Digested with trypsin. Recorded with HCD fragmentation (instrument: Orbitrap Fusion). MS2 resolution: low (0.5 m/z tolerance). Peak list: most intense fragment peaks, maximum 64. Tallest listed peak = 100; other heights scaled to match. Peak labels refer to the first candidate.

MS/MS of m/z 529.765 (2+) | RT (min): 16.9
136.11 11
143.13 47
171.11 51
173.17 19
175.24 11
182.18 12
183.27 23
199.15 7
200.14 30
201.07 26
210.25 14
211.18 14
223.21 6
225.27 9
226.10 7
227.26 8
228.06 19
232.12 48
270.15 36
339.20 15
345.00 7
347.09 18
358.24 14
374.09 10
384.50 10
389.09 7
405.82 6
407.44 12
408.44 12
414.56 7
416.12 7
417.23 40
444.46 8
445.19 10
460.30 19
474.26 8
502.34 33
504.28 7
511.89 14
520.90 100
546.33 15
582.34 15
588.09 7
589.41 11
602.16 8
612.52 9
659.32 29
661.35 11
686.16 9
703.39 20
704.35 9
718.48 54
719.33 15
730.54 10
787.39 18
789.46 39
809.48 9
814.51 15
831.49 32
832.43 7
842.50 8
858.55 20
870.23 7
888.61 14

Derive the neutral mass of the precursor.
Evaluating 2 × (m/z − 1.00728) gives 1057.515 Da.

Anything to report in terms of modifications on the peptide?
No modification to report.

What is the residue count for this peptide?
A total of 9 residues.

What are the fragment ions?
175.24 -> y1, 200.14 -> a2, 210.25 -> b2-H2O, 228.06 -> b2, 232.12 -> y2, 339.20 -> b3-NH3, 347.09 -> y3, 416.12 -> y7++, 460.30 -> y4, 520.90 -> prec-H2O++, 582.34 -> b5-NH3, 589.41 -> y5, 703.39 -> y6, 704.35 -> y6 isotope, 809.48 -> b7-H2O, 831.49 -> y7, 832.43 -> y7 isotope

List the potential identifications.
QVQNEIDGR
Probability: 99%
Could also be: n/a

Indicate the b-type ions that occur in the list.
b2.

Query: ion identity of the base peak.
The m/z 520.90 peak is prec-H2O++, meaning the whole peptide after loss of water.